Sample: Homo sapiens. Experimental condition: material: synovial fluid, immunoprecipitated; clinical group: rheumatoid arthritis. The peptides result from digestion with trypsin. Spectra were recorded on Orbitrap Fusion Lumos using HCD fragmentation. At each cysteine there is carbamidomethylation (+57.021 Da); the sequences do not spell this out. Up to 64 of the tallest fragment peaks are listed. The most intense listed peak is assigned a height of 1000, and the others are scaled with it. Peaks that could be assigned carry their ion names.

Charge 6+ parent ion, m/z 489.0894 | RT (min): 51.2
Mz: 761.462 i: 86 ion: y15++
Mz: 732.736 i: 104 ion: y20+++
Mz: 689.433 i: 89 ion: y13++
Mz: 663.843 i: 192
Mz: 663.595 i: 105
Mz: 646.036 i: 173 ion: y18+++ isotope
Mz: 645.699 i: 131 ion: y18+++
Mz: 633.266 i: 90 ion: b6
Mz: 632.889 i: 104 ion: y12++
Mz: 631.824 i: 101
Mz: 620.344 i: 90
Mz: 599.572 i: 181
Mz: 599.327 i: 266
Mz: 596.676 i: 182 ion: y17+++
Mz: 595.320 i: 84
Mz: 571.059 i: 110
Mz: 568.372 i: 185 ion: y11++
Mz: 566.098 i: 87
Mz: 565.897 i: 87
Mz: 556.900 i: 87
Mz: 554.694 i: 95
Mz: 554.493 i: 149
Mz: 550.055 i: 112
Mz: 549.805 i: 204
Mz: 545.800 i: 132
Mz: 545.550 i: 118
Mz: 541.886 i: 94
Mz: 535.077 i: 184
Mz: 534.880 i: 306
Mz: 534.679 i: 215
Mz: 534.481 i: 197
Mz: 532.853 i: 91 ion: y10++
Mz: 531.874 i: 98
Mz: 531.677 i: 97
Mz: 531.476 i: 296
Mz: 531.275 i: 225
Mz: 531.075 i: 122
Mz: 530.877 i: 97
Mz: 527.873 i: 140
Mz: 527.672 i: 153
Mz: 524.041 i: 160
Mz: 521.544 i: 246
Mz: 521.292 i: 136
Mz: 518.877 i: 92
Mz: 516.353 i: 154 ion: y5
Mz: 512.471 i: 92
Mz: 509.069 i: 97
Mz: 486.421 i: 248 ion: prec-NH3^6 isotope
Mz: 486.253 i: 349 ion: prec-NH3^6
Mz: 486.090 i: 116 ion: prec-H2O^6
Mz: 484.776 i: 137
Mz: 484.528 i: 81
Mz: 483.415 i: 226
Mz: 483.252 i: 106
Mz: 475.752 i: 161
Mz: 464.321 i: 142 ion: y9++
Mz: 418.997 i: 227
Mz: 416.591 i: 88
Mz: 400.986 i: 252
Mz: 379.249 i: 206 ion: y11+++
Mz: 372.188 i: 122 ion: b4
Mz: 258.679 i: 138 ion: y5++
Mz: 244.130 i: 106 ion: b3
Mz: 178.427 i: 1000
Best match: SGVQM[Oxidation]NTNFFHESGLEAHVALKAGKLK
Confidence in the match: 99%
PTMs: oxidation on M5
Monoisotopic mass: 2928.4916 Da
Precursor mass error: +0.4 ppm
Explained intensity: 27%
Bond coverage: 13 of 26
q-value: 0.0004
Order taken from the database: S1-V3, M5-N6, N8-F9, H11-E12, S13-G14, V19-K22, A23-K27